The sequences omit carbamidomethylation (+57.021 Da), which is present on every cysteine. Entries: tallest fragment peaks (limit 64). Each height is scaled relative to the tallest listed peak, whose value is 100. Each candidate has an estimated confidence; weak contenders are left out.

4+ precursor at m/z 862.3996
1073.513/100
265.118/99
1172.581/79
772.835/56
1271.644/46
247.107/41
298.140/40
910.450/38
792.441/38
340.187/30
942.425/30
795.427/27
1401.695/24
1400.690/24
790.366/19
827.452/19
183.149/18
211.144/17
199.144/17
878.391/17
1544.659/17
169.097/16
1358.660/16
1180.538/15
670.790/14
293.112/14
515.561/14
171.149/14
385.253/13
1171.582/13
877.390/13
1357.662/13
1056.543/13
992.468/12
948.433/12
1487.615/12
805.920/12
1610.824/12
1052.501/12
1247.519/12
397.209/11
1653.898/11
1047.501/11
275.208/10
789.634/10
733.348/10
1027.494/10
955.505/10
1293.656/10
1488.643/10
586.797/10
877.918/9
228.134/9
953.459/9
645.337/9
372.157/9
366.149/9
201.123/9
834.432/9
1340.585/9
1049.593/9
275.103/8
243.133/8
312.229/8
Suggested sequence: EYPAEPIHVCEFCFGPLEVVYDYDEIKK (90%)
Modified residues: only the fixed ones
Calculated mass: 3445.5887 Da
Mass error: -5.6 ppm
Intensity explained: 49%
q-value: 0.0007
Organism: Aquifex aeolicus
Measured neutral mass: 3445.569 Da
Stretches of unproven order: E1-Y2, P3-F14, P16-L17, Y23-I26
Marked peaks: 1073.513 (y(8)), 265.118 (a(2)), 1172.581 (y(9)), 1271.644 (y(10)), 298.140 (internal PAE), 910.450 (y(7)), 340.187 (internal EPI), 795.427 (y(6)), 1401.695 (y(11) 13C), 1400.690 (y(11)), 293.112 (b(2)), 805.920 (y(13)^2), 1610.824 (y(13)), 1052.501 (y(17)-H2O^2), 397.209 (internal GPLE), 275.208 (y(2)), 586.797 (y(9)^2), 645.337 (internal PAEPIH), 372.157 (b(3)-H2O), 834.432 (y(14)^2), 275.103 (b(2)-H2O)

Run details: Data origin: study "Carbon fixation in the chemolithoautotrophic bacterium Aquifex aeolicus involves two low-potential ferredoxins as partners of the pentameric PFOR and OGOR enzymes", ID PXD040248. Organism of origin: Aquifex aeolicus. Recorded for this sample: strain: VF5; material: cells; medium: SME mineral medium with thiosulfate under H2/CO2; time: late exponential phase; extract: total protein extract (5% SDS), S-Trap digestion. Proteins were cut into peptides with trypsin. Measured on Q Exactive (HCD).